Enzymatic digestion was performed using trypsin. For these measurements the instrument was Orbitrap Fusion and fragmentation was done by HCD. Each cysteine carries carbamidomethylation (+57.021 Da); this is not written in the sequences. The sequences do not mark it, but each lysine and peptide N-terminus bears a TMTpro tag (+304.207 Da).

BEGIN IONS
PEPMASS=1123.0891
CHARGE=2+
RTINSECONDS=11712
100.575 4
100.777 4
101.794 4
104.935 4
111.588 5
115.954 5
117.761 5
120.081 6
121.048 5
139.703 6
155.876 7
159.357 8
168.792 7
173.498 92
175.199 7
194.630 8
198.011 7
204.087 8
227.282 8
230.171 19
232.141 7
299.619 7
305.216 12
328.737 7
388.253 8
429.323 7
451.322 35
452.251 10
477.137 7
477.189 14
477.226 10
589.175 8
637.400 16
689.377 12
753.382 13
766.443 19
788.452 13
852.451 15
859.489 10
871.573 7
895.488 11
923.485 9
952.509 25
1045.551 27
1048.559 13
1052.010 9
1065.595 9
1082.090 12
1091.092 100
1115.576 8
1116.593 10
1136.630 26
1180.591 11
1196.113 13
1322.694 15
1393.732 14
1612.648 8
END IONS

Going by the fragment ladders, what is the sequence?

Converting the precursor at m/z 1123.0891 (2+) to neutral mass gives 2244.164 Da.

y ions: C-terminus first, starting mass water plus a proton (19.018):
y1 451.322: +432.304 = K(+304.21)
y2 637.400: +186.078 = W
y3 766.443: +129.043 = E
y4 895.488: +129.045 = E
y5 952.509: +57.021 = G
y6 1065.595: +113.086 = L/I
y7 1136.630: +71.035 = A
y(n) 1322.694: +186.064 = tentatively W, or A + D, or E + G, order unknown
y(n) 1393.732: +71.038 = A
Last y ion to MH+: 851.44 = a stretch that the mass alone does not identify

b ladder, read from the N-terminal end, beginning with a proton (1.007):
b1 452.251: +451.244 = M(+15.99) with the terminal +304.21
b(n) 753.382: +301.131 = a stretch that the mass alone does not identify
b(n) 852.451: +99.069 = V
b(n) 923.485: +71.034 = A
b(n) 1180.591: +257.106 = tentatively A + W, or E + Q, order unknown

Reading, N- to C-terminus: M[Oxidation]<gap 301.131>VA<gap 186.064>ALGEEWK (unresolved stretches are given as masses). Any L could be I.

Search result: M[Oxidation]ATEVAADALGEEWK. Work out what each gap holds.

301.131: ATE, 301.127 by calculation
186.064: AD, 186.064 by calculation
Whole peptide: calculated 2244.159 Da, measured 2244.164.

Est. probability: 0.99
Matched peaks: 305.216 [whole tag] | 451.322 [y1] | 452.251 [b1] | 637.400 [y2] | 689.377 [b4-CH4SO] | 753.382 [b4] | 766.443 [y3] | 788.452 [b5-CH4SO] | 852.451 [b5] | 859.489 [b6-CH4SO] | 895.488 [y4] | 923.485 [b6] | 952.509 [y5] | 1045.551 [b8-CH4SO] | 1048.559 [y6-NH3] | 1065.595 [y6] | 1091.092 [p-CH4SO^2] | 1116.593 [b9-CH4SO] | 1136.630 [y7] | 1180.591 [b9] | 1322.694 [y9] | 1393.732 [y10]